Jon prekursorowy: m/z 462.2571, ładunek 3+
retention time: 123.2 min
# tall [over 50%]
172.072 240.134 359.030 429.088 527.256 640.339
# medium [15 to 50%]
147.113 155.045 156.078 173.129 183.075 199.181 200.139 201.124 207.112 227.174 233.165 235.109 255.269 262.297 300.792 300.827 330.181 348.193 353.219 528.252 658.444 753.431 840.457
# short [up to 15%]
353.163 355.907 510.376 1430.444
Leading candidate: GNLLFSLIGEGHK
Certainty: confident, 99%
Elemental formula: C63H101N17O18; Monoisotopic mass: 1383.7510 Da; Mass error: -1.1 ppm; Matched intensity: 36%; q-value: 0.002; Species: Rattus norvegicus; Order taken from the database: G1-N2, L3-F5, G9-H12
Peak labels: y1 at 147.11, b2-NH3 at 155.05, b2 at 172.07, int LFS-H2O at 330.18, int LFS at 348.19, y5 at 527.26, y6 at 640.34, y7 at 753.43, y8 at 840.46

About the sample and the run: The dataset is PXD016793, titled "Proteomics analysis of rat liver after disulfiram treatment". The sample derives from Rattus norvegicus. Proteins were subjected to digestion with trypsin. MS/MS on Q Exactive, fragmentation by HCD.